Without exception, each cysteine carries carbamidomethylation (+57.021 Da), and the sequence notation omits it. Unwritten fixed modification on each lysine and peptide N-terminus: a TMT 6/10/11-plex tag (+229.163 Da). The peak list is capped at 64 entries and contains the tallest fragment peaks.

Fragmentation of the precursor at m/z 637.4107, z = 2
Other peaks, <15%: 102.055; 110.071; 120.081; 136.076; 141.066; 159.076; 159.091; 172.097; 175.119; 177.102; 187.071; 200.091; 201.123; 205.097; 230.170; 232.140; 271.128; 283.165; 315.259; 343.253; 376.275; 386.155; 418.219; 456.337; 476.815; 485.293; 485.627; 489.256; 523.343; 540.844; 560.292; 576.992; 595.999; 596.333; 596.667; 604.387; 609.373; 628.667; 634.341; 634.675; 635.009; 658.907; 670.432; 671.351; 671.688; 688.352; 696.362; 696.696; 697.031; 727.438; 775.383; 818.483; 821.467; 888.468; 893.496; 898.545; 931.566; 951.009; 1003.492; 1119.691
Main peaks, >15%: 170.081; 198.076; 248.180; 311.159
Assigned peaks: y1 +K at 376.28 | y3 +ID at 604.39 | y5 +VD at 818.48 | y6 +I at 931.57 | b1 +I at 343.25 | b2 +I at 456.34 | b4 +VD at 670.43 | b6 +ID at 898.55 | a1 at 315.26 | intact tag at 230.17
Rank 1: IIVDIDK (confidence 90%)
Modified residues: only the fixed ones
Molecular formula: C53[13C]8H106N10[15N]2O16
Calculated mass: 1272.8059 Da
Explained intensity: 11%
Bond coverage: 4 of 6
From protein: 4Fe-4S dicluster domain-containing protein (DQK91_19625, A0A6P1ZB29)
Position in protein: 5-11

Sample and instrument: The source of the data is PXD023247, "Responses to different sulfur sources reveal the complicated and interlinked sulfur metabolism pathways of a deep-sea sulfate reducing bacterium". The sample was sourced from Oceanidesulfovibrio marinus. Recorded for this sample: run type: fraction series; strain: CS1; material: cells. Protease: trypsin. Run on Q Exactive Plus, fragmented with HCD.